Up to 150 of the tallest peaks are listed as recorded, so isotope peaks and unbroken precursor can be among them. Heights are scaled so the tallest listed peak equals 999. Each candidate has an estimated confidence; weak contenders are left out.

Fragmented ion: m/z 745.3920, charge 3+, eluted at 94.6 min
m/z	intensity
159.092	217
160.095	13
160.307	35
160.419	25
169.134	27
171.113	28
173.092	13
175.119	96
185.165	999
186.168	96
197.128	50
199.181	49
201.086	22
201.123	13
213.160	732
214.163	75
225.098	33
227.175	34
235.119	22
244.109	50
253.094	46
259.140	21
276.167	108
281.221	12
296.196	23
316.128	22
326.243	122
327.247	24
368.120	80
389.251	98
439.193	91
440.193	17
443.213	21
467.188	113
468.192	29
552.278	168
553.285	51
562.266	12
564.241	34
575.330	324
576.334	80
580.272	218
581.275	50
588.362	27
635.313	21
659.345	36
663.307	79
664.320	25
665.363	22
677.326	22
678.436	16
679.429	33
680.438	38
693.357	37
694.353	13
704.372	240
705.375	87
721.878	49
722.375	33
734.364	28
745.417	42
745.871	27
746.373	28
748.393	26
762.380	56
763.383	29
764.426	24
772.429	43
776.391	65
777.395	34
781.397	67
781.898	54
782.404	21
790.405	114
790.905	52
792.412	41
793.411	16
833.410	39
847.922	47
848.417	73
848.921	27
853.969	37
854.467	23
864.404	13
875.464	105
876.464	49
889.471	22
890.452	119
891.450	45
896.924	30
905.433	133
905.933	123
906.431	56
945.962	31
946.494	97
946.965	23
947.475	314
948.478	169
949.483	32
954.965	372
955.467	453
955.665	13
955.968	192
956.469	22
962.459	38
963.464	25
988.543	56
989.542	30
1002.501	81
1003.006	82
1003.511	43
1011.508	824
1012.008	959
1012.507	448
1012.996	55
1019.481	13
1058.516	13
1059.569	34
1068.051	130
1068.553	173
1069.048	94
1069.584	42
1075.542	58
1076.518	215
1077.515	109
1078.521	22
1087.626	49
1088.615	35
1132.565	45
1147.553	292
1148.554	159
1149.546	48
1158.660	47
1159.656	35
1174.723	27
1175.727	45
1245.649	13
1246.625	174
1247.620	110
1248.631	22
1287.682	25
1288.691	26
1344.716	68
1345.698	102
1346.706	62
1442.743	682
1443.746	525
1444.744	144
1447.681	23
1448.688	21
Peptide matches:
1) VLIVDDHPVVAEGWEWITR | 0.99
Chemical formula: C104H156N26O29 | Calculated monoisotopic mass: 2233.1532 Da | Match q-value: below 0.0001 | Taxon: Paracoccus denitrificans | Precursor neutral mass: 2233.154 Da
Peak labels:
175.119  y1
276.167  y2
389.251  y3
575.330  y4
704.372  y5
890.452  y6
947.475  y7
1076.518  y8
1147.553  y9
1246.625  y10
1345.698  y11
1442.743  y12
721.878  y12++
790.405  y13++
847.922  y14++
905.433  y15++
954.965  y16++
1011.508  y17++
1068.051  y18++
213.160  b2
326.243  b3
889.471  b8
988.543  b9
1158.660  b11
1344.716  b13
259.140  y2-NH3
781.397  y13-H2O++
896.924  y15-NH3++
945.962  y16-H2O++
1002.501  y17-H2O++
185.165  a2
169.134  int(PV-CO)
171.113  int(VA)
173.092  int(AE-CO)
197.128  int(PV)
199.181  int(LI-CO)
201.086  int(AE)
225.098  int(DH-CO)
227.175  int(LI)
235.119  int(HP)
244.109  int(GW)
253.094  int(DH)
296.196  int(PVV)
316.128  int(WE)
368.120  int(DDH)
443.213  int(IVDD)
467.188  int(VDDH)
159.092  imm(W)
160.095  imm(W) 13C
186.168  a2 13C
214.163  b2 13C
327.247  b3 13C
468.192  int(VDDH) 13C
576.334  y4 13C
705.375  y5 13C
722.375  y12++ 13C
781.898  y13-H2O++ 13C
782.404  y13-H2O++ 13C2
790.905  y13++ 13C
848.417  y14++ 13C
848.921  y14++ 13C2
891.450  y6 13C
905.933  y15++ 13C
906.431  y15++ 13C2
948.478  y7 13C
949.483  y7 13C2
955.467  y16++ 13C
955.968  y16++ 13C2
956.469  y16++ 13C3
989.542  b9 13C
1003.006  y17-H2O++ 13C
1003.511  y17-H2O++ 13C2
1012.008  y17++ 13C
1012.507  y17++ 13C2
1068.553  y18++ 13C
1069.048  y18++ 13C2
1077.515  y8 13C
1078.521  y8 13C2
1148.554  y9 13C
1159.656  b11 13C
1247.620  y10 13C
1248.631  y10 13C2
1346.706  y11 13C
1443.746  y12 13C
1444.744  y12 13C2

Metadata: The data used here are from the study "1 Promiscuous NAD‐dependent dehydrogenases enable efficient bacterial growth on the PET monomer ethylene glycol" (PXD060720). Source organism: Paracoccus denitrificans SD1. Conditions of this sample: material: cells. Cleavage enzyme: trypsin. Fragmentation was carried out by HCD, with Orbitrap Exploris 480 as the instrument.